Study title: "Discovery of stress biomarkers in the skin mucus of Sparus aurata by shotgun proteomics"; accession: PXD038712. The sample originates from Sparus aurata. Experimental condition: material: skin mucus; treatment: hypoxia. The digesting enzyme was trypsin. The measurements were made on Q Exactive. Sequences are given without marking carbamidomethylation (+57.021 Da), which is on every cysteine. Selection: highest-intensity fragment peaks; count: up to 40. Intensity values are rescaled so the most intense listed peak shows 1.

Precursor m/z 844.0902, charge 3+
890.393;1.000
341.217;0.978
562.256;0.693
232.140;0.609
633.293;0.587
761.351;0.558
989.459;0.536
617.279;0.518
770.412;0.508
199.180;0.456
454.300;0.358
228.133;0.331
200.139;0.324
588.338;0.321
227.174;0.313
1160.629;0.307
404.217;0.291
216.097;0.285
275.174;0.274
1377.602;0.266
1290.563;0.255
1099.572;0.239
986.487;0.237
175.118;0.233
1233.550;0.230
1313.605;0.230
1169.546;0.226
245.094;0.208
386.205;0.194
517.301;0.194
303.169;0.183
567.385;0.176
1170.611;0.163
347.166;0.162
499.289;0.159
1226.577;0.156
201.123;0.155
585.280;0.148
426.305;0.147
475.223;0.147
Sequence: LLNLLSQAQTASGPM(ox)VEQASQDGR, 99%
PTMs: oxidation on M15
Molecular formula: C104H176N32O39S
Mass error: -0.2 ppm
Share of listed intensity explained: 77%
Cleavages seen: 16 of 23
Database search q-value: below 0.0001
Residues the ladder does not order: S6-A11, P14-M15
Ions assigned:
175.118 y1
199.180 a2
200.139 internal-LN-CO
201.123 internal-LS
216.097 internal-SQ
227.174 b2
228.133 internal-LN
232.140 y2
245.094 internal-PM(ox)
341.217 b3
347.166 y3
426.305 a4
454.300 b4
475.223 y4
562.256 y5
567.385 b5
585.280 y11-CH4SO^2+
617.279 y11^2+
633.293 y6
761.351 y7
890.393 y8
989.459 y9
1169.546 y11-CH4SO
1226.577 y12-CH4SO
1233.550 y11
1290.563 y12
1313.605 y13-CH4SO
1377.602 y13